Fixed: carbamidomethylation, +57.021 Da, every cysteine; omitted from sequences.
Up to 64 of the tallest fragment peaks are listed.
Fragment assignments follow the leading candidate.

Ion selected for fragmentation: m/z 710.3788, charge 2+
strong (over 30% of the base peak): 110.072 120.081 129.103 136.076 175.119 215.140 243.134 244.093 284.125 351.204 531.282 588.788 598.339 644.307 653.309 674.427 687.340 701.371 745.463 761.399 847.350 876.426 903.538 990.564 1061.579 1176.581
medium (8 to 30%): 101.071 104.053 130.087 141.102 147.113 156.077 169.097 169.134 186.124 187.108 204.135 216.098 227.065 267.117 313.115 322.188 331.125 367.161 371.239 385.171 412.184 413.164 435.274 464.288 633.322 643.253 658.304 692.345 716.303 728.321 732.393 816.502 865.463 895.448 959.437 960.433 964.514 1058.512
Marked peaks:
- 101.071: a1
- 120.081: imm. F
- 129.103: y1-H2O
- 130.087: y1-NH3
- 147.113: y1
- 186.124: y2-H2O
- 187.108: y2-NH3
- 204.135: y2
- 216.098: a2
- 227.065: b2-NH3
- 244.093: b2
- 313.115: b3-H2O
- 331.125: b3
- 351.204: y3
- 412.184: b4-H2O
- 413.164: b4-NH3
- 464.288: y4
- 674.427: y6
- 701.371: prec-H2O^2
- 728.321: b8-H2O
- 745.463: y7
- 816.502: y8
- 903.538: y9
- 990.564: y10
Candidate peptides:
- QDSVSSAAPLLFGK (confidence 99%)
Modifications: none; Intensity explained: 35%; Cleavages seen: 11 of 13; Source protein: Nuclear pore complex protein Nup153 (NUP153, A0A8V0YGY2); Protein positions: 1088-1101; Organism: Gallus gallus; Precursor neutral mass: 1418.743 Da; Residues the ladder does not order: Q1-D2, P9-L10

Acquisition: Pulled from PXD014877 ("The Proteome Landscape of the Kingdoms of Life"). Sample details: organism: Gallus gallus; fraction: high-pH fraction 7. Digestion enzyme: trypsin. MS/MS on Q Exactive, fragmentation by HCD.